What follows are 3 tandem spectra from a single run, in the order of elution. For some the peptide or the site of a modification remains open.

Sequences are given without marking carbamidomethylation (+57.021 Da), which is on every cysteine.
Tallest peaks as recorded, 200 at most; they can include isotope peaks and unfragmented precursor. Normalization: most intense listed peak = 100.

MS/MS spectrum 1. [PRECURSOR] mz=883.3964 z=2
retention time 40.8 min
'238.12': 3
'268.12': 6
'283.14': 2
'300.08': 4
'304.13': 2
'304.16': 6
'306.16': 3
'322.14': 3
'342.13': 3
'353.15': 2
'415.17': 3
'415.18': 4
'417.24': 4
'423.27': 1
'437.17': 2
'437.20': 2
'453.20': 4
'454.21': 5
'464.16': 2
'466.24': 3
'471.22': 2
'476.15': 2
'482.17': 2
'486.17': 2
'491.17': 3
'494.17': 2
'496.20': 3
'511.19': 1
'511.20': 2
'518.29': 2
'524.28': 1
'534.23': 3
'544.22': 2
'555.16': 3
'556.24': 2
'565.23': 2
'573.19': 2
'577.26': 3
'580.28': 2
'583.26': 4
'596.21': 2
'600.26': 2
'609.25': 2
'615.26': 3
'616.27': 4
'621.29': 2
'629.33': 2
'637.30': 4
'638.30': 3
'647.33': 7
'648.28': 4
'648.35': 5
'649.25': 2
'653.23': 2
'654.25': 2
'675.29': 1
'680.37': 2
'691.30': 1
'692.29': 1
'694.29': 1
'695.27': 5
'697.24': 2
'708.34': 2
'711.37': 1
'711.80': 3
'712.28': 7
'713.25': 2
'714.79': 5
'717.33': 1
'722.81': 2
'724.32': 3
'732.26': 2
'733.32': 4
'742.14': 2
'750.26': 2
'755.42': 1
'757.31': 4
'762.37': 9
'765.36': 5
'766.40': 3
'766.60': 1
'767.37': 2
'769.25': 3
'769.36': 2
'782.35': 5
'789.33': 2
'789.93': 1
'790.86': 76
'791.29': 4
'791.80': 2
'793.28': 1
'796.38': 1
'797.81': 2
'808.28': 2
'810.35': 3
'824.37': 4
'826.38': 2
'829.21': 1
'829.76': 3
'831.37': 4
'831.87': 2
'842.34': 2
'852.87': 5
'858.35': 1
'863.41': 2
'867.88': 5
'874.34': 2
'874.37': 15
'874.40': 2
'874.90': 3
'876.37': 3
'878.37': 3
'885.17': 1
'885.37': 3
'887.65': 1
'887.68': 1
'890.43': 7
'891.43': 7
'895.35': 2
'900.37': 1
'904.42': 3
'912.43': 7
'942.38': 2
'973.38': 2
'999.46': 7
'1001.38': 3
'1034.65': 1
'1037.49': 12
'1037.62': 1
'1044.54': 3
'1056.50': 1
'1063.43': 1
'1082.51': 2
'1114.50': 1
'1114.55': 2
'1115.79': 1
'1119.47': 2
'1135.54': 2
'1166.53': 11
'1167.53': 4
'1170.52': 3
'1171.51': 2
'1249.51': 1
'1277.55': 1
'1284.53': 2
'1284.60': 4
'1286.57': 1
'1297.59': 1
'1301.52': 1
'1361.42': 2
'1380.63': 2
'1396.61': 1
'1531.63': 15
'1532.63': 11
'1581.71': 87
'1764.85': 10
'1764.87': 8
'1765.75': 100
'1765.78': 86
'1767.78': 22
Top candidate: NAPSTEEFQDETIER, confident, 99%
Precursor error: -1.1 ppm | Explained intensity: 34% | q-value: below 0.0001 | Observed mass: 1764.778 Da
Labelled peaks:
| m/z | ion |
|---|---|
| 283.14 | b3+ |
| 304.16 | y2+ |
| 353.15 | b4-NH3+ |
| 415.18 | internal PSTE |
| 417.24 | y3+ |
| 437.20 | y7-NH3++ |
| 471.22 | b5+ |
| 518.29 | y4+ |
| 544.22 | internal PSTEE |
| 600.26 | b6+ |
| 629.33 | y5-H2O+ |
| 647.33 | y5+ |
| 648.28 | y10++ |
| 712.28 | b7-NH3+ |
| 733.32 | y12-H2O++ |
| 762.37 | y6+ |
| 782.35 | y13-NH3++ |
| 790.86 | y13++ |
| 826.38 | y14++ |
| 858.35 | b8-H2O+ |
| 874.40 | prec-H2O++ |
| 874.90 | prec-H2O++ 13C |
| 876.37 | b8+ |
| 890.43 | y7+ |
| 891.43 | y7+ 13C |
| 1037.49 | y8+ |
| 1119.47 | b10+ |
| 1166.53 | y9+ |
| 1167.53 | y9+ 13C |
| 1277.55 | y10-H2O+ |
| 1396.61 | y11+ |
| 1765.78 | prec+ |
Probably co-isolated: FSSCGGGGGSFGAGGGFGSR, charge 2, m/z 883.37; its peaks: y6+ 580.28, b6+ 596.21, y8+ 708.34, y10+ 912.43, y11+ 999.46, b11+ 1001.38, y14+ 1170.52, y18+ 1531.63

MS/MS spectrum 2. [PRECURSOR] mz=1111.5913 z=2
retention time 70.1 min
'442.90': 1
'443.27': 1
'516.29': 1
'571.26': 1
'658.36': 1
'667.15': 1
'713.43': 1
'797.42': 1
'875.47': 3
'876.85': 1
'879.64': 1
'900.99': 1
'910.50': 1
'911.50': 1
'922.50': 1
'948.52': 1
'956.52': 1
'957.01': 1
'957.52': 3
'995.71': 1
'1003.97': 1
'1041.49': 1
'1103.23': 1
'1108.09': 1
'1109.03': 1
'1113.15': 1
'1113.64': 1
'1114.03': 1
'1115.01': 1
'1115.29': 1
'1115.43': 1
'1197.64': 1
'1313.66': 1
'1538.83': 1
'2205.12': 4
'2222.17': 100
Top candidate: FYYPIIIDGQNANIERPAK, possible, 60%
Observed mass: 2221.168 Da
Labelled peaks:
| m/z | ion |
|---|---|
| 571.26 | b4+ |
| 713.43 | y6+ |
| 797.42 | b6+ |
| 910.50 | b7+ |
| 956.52 | y17++ |
| 1197.64 | y11+ |
| 1538.83 | y14+ |
| 2222.17 | prec+ |

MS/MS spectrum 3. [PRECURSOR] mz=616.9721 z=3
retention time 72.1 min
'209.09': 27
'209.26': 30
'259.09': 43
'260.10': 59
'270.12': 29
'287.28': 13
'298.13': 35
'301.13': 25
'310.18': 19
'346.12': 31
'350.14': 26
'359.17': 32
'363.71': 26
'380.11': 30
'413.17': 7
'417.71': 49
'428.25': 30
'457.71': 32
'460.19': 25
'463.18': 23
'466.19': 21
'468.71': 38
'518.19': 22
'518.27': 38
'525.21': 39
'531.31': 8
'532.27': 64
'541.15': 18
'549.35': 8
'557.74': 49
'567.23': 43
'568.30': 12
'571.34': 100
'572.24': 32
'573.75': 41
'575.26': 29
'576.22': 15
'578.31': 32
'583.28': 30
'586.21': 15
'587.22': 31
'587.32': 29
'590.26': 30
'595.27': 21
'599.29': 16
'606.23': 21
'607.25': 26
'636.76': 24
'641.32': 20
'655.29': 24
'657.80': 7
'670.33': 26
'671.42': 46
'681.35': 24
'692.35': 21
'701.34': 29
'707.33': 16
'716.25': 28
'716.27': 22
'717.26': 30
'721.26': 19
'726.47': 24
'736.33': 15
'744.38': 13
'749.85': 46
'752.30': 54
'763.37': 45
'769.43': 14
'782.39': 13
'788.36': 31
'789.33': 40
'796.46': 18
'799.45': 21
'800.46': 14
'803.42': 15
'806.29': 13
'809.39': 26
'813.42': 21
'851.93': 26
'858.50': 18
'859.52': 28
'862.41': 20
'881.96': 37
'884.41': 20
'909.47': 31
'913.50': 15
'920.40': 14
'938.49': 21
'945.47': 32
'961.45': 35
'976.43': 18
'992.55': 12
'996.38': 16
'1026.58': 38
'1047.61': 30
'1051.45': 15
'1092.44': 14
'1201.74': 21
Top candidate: MQEESFALNEVVIDPK, probable, 90%
Precursor error: -1.6 ppm | Explained intensity: 14% | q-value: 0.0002 | Observed mass: 1847.894 Da
Labelled peaks:
| m/z | ion |
|---|---|
| 260.10 | b2+ |
| 518.19 | b4+ |
| 571.34 | y5+ |
| 587.22 | b5-H2O+ |
| 752.30 | b6+ |
| 799.45 | y7+ |
| 800.46 | y7+ 13C |
| 806.29 | b7-NH3+ |
| 913.50 | y8+ |
| 1026.58 | y9+ |

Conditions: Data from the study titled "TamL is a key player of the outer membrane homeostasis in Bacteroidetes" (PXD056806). This sample is of Flavobacterium johnsoniae origin. Conditions of this sample: medium: CYE medium. Cleavage enzyme: trypsin. The instrument used was timsTOF Pro.